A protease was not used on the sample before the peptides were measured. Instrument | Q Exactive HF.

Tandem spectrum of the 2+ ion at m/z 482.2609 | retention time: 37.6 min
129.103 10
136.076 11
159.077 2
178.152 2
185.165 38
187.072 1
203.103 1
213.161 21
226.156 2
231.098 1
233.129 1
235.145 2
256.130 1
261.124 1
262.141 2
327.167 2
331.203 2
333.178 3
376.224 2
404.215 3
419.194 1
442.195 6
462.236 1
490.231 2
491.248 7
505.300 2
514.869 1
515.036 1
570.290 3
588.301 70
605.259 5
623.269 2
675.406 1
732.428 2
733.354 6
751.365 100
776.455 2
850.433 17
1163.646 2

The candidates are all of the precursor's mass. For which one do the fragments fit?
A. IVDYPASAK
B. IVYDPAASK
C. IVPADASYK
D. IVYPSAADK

D
Looking at matched b and y ions, we get 6 for A, 6 for B, 3 for C and 9 for D.

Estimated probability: 0.99
What each peak is: 129.103 y1-H2O; 136.076 Y immonium; 159.077 SA internal; 185.165 a2; 187.072 AD internal; 213.161 b2; 233.129 YP-CO internal; 256.130 PSA internal; 261.124 YP internal; 262.141 y2; 327.167 PSAA internal; 333.178 y3; 376.224 b3; 404.215 y4; 419.194 YPSA internal; 442.195 PSAAD internal; 491.248 y5; 570.290 y6-H2O; 588.301 y6; 733.354 y7-H2O; 751.365 y7; 850.433 y8